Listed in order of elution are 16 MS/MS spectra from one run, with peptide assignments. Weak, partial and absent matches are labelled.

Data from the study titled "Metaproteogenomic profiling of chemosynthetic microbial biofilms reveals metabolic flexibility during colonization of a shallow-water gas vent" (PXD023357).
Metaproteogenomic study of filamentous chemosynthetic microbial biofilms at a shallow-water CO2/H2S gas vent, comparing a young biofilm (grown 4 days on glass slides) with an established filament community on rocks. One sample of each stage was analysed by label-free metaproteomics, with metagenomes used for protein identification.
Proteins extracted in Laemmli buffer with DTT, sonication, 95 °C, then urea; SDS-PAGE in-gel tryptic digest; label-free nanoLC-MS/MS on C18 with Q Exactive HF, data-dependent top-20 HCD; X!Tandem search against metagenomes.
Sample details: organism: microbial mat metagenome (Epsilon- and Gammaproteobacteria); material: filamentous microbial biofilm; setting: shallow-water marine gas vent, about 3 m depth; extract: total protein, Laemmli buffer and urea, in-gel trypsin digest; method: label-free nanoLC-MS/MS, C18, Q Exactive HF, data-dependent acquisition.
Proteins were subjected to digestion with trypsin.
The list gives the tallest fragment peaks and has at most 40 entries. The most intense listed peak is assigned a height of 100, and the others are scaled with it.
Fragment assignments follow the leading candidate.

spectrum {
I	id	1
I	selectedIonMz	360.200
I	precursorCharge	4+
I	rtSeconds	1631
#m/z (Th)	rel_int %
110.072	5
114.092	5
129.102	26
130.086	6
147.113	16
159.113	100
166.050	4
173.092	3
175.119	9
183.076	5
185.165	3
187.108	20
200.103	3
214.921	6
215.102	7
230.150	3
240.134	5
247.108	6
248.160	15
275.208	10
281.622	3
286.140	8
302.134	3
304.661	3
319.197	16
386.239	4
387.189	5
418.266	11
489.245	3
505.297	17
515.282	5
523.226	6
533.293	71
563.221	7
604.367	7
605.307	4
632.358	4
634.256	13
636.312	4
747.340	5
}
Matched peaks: [(147.113, "y1 +K"), (248.160, "y2 +T"), (319.197, "y3 +A"), (533.293, "y9^2"), (129.102, "y1-18"), (130.086, "y1-17"), (230.150, "y2-18")]
First choice: LTASM(ox)NKLPFATK
Reliability: likely
Lower-ranked matches: nothing close
Precursor neutral mass: 1436.771 Da

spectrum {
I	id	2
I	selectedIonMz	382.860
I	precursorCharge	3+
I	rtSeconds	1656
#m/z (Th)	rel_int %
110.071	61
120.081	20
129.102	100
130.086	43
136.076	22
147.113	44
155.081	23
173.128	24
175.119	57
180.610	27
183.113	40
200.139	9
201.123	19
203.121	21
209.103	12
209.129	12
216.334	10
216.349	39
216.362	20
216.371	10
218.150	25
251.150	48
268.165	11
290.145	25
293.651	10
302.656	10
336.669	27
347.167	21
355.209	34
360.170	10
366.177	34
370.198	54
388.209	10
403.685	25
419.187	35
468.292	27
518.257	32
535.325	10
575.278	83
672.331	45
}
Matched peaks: [(175.119, "y1 +R"), (290.145, "y2 +D"), (419.187, "y3 +E"), (518.257, "y4 +V"), (575.278, "y5 +G"), (672.331, "y6 +P"), (336.669, "y6^2"), (251.150, "b2 +HL"), (388.209, "b3 +H"), (370.198, "b3-18"), (155.081, "internal PG"), (110.071, "immonium H")]
First choice: HLHSPGVEDR
Reliability: confident
Lower-ranked matches: nothing close
Elemental formula: C48H75N17O16
Monoisotopic mass: 1145.5578 Da
Precursor neutral mass: 1145.558 Da
Order not shown by the fragments: H1-L2

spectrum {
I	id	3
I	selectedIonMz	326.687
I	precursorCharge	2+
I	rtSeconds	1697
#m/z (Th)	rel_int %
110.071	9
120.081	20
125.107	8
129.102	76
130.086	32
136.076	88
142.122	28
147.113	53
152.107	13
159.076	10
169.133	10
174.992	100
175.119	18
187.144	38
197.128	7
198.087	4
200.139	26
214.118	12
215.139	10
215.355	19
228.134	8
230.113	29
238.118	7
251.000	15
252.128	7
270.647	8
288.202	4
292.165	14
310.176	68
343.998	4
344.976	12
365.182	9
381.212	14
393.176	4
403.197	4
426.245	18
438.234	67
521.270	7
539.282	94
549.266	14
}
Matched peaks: [(215.139, "y2 +VP"), (381.212, "b4"), (438.234, "b5 +G"), (197.128, "a2")]
First choice: (pyro)-QIGVGVP
Reliability: unlikely
Lower-ranked matches: nothing close
Precursor neutral mass: 651.359 Da

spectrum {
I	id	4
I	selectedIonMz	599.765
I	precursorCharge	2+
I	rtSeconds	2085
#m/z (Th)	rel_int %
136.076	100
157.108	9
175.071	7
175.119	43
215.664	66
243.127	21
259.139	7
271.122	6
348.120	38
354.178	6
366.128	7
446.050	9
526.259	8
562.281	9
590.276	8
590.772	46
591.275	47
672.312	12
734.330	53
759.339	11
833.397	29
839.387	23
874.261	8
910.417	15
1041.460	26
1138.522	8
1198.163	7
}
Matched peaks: none
First choice: no confident match
Precursor neutral mass: 1197.515 Da

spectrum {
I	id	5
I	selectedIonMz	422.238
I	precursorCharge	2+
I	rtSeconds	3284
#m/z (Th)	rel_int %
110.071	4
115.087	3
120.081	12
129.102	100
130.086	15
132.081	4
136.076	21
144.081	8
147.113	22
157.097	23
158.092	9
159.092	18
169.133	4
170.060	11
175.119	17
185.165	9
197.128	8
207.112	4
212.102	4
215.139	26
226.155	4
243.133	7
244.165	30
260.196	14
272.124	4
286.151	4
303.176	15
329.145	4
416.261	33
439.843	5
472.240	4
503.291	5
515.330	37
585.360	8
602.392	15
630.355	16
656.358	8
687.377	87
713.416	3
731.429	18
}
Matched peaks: [(175.119, "y1 +R"), (303.176, "y3 +AG"), (416.261, "y4 +L"), (515.330, "y5 +V"), (630.355, "y6 +D"), (687.377, "y7 +G"), (157.097, "b2 +GV"), (329.145, "b4 +GD"), (158.092, "y1-17"), (286.151, "y3-17"), (129.102, "a2"), (272.124, "internal VGD")]
First choice: GVGDVLAGR
Reliability: probable
Lower-ranked matches: nothing close
Elemental formula: C35H62N12O12
Monoisotopic mass: 842.4610 Da
Precursor neutral mass: 842.461 Da
Order not shown by the fragments: G1-V2, A7-G8

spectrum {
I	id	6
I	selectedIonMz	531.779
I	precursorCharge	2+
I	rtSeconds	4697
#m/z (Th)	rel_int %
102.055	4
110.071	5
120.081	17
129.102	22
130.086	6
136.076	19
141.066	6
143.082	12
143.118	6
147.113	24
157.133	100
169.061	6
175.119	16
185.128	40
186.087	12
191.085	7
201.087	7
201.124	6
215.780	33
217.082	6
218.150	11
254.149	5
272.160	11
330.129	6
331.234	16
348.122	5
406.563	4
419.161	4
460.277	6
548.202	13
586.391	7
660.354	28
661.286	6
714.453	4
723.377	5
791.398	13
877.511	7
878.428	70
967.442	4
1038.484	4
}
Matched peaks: [(147.113, "y1 +K"), (218.150, "y2 +A"), (331.234, "y3 +L"), (460.277, "y4 +E"), (660.354, "y6 +EA"), (791.398, "y7 +M"), (878.428, "y8 +S"), (185.128, "b2 +AL"), (272.160, "b3 +S"), (129.102, "y1-18"), (130.086, "y1-17"), (201.124, "y2-17"), (254.149, "b3-18"), (157.133, "a2"), (201.087, "internal EA"), (330.129, "internal EAE"), (348.122, "internal SME"), (419.161, "internal SMEA"), (102.055, "immonium E")]
First choice: ALSMEAELAK
Reliability: confident
Lower-ranked matches: nothing close
Elemental formula: C45H79N11O16S
Monoisotopic mass: 1061.5427 Da
Precursor neutral mass: 1061.543 Da
Order not shown by the fragments: A1-L2, E5-A6

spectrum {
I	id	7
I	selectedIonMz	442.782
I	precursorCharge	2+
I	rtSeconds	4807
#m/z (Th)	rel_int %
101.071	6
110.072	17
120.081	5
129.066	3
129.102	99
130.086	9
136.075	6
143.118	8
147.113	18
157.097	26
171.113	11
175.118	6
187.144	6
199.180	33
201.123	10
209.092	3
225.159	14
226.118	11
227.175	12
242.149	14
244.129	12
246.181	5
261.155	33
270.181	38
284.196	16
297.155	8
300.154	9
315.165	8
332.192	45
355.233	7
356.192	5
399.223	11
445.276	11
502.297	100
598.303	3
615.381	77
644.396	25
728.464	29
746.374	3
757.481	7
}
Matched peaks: [(147.113, "y1 +K"), (261.155, "y2 +N"), (332.192, "y3 +A"), (445.276, "y4 +I"), (502.297, "y5 +G"), (615.381, "y6 +L"), (728.464, "y7 +I"), (157.097, "b2 +GV"), (270.181, "b3 +I"), (130.086, "y1-17"), (244.129, "y2-17"), (315.165, "y3-17"), (129.102, "a2"), (143.118, "internal LG-28"), (171.113, "internal LG"), (199.180, "internal IL-28"), (227.175, "internal IL"), (242.149, "internal GIA"), (284.196, "internal ILG"), (355.233, "internal LGIA"), (356.192, "internal GIAN")]
First choice: GVILGIANK
Reliability: confident
Lower-ranked matches: nothing close
Elemental formula: C40H73N11O11
Monoisotopic mass: 883.5491 Da
Precursor neutral mass: 883.549 Da
Order not shown by the fragments: G1-V2

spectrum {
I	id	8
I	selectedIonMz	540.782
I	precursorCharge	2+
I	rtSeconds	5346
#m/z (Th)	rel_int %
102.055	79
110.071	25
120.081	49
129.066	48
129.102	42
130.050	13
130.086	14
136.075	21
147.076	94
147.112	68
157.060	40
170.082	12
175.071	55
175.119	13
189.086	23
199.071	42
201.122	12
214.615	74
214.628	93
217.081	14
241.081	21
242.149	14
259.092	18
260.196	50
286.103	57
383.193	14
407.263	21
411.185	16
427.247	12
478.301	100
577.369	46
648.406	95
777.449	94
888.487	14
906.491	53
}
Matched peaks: [(147.112, "y1 +K"), (260.196, "y2 +L"), (407.263, "y3 +F"), (478.301, "y4 +A"), (577.369, "y5 +V"), (648.406, "y6 +A"), (777.449, "y7 +E"), (906.491, "y8 +E"), (175.071, "b2 +SS"), (129.102, "y1-18"), (130.086, "y1-17"), (888.487, "y8-18"), (157.060, "b2-18"), (286.103, "b3-18"), (147.076, "a2"), (189.086, "internal SE-28"), (199.071, "internal SE-18"), (217.081, "internal SE"), (241.081, "internal EE-18"), (242.149, "internal AVA"), (259.092, "internal EE"), (102.055, "immonium E"), (120.081, "immonium F")]
First choice: SSEEAVAFLK
Reliability: confident
Lower-ranked matches: nothing close
Elemental formula: C48H77N11O17
Monoisotopic mass: 1079.5499 Da
Precursor neutral mass: 1079.549 Da
Order not shown by the fragments: none

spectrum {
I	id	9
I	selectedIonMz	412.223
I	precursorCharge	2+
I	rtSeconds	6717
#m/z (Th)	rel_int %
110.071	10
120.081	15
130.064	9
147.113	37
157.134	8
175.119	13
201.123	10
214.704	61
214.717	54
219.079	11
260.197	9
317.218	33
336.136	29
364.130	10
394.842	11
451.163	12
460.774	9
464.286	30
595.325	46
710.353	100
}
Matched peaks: [(147.113, "y1 +K"), (260.197, "y2 +I"), (317.218, "y3 +G"), (464.286, "y4 +F"), (595.325, "y5 +M"), (710.353, "y6 +D"), (201.123, "a2"), (336.136, "internal MFG"), (451.163, "internal DMFG"), (120.081, "immonium F")]
First choice: IDMFGIK
Reliability: confident
Lower-ranked matches: nothing close
Elemental formula: C38H62N8O10S
Monoisotopic mass: 822.4310 Da
Precursor neutral mass: 822.431 Da
Order not shown by the fragments: none

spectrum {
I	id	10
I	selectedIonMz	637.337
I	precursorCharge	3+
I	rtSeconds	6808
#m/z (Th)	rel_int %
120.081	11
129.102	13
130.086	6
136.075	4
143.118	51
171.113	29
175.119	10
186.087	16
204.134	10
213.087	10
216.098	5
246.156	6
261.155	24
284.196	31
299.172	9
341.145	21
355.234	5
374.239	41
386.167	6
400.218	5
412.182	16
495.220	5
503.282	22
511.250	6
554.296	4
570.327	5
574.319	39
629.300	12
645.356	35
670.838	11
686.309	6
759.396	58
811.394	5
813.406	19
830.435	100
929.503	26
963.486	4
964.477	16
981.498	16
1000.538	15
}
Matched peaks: none
First choice: unassigned
Precursor neutral mass: 1908.989 Da

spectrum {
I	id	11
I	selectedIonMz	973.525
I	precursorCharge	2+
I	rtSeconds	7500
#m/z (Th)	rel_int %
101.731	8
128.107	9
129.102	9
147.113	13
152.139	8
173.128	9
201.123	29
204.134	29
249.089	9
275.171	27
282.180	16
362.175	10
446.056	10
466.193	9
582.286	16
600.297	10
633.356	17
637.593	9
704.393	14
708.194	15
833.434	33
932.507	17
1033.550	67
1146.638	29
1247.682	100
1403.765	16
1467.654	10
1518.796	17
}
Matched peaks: none
First choice: unassigned
Precursor neutral mass: 1945.035 Da

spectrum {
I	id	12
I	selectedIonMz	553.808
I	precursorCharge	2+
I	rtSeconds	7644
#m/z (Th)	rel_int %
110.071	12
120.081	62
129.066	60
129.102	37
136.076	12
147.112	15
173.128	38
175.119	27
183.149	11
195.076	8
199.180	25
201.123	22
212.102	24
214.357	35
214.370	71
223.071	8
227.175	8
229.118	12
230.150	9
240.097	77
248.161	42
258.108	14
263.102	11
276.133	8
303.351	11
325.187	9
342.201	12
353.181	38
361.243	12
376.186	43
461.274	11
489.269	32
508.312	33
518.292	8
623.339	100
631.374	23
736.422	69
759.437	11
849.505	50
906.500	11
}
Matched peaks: [(147.112, "y1 +K"), (248.161, "y2 +T"), (361.243, "y3 +I"), (508.312, "y4 +F"), (623.339, "y5 +D"), (736.422, "y6 +I"), (849.505, "y7 +L"), (258.108, "b2 +EQ"), (129.102, "y1-18"), (230.150, "y2-18"), (240.097, "b2-18"), (353.181, "b3-18"), (199.180, "internal LI-28"), (201.123, "internal ID-28"), (227.175, "internal LI"), (229.118, "internal ID"), (263.102, "internal DF"), (342.201, "internal LID"), (376.186, "internal IDF"), (489.269, "internal LIDF"), (120.081, "immonium F")]
First choice: EQLIDFITK
Reliability: confident
Lower-ranked matches: nothing close
Elemental formula: C51H83N11O16
Monoisotopic mass: 1105.6019 Da
Precursor neutral mass: 1105.601 Da
Order not shown by the fragments: E1-Q2

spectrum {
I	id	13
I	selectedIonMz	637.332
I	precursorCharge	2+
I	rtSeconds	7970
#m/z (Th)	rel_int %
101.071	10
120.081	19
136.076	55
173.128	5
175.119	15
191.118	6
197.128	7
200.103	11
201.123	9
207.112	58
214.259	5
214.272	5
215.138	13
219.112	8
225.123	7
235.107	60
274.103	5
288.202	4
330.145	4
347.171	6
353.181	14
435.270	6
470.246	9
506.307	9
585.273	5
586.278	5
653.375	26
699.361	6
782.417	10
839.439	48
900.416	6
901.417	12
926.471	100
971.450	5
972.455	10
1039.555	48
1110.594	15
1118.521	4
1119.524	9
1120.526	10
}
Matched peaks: [(175.119, "y1 +R"), (288.202, "y2 +I"), (435.270, "y3 +F"), (506.307, "y4 +A"), (653.375, "y5 +F"), (782.417, "y6 +E"), (839.439, "y7 +G"), (926.471, "y8 +S"), (1039.555, "y9 +L"), (1110.594, "y10 +A"), (235.107, "b2 +YA"), (207.112, "a2"), (173.128, "internal LS-28"), (191.118, "internal FA-28"), (201.123, "internal LS"), (219.112, "internal FA"), (274.103, "internal SGE"), (120.081, "immonium F"), (136.076, "immonium Y")]
First choice: YALSGEFAFIR
Reliability: confident
Lower-ranked matches: nothing close
Elemental formula: C61H88N14O16
Monoisotopic mass: 1272.6503 Da
Precursor neutral mass: 1272.649 Da
Order not shown by the fragments: none
Likely also present: ELQAFAQFASDLDAHSR (3+), giving y4 470.246, y5 585.273, y8 900.416, y9 971.450, y10 1118.521

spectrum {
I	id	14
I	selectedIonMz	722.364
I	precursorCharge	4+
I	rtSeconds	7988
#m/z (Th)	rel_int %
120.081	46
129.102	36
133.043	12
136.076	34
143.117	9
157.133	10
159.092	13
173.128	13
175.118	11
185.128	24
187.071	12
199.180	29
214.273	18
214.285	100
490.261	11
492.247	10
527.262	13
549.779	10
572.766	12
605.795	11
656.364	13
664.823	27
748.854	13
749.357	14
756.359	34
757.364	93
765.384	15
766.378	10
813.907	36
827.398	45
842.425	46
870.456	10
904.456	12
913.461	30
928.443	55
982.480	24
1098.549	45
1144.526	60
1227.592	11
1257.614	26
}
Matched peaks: none
First choice: unknown
Precursor neutral mass: 2885.427 Da

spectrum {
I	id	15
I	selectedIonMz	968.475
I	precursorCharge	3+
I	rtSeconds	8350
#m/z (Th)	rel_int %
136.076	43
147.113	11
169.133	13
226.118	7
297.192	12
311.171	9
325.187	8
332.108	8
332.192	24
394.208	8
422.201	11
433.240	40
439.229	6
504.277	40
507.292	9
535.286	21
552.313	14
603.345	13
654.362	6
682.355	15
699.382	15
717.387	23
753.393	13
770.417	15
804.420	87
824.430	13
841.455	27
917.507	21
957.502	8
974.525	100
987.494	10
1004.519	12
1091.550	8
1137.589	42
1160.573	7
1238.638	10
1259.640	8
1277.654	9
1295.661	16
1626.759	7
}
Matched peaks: none
First choice: not identified
Precursor neutral mass: 2902.403 Da

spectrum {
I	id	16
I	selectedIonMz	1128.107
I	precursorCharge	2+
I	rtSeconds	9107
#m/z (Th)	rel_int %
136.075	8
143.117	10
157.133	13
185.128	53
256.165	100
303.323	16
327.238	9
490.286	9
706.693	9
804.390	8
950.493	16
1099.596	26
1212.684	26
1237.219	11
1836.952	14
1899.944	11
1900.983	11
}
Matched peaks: none
First choice: no peptide assigned
Precursor neutral mass: 2254.199 Da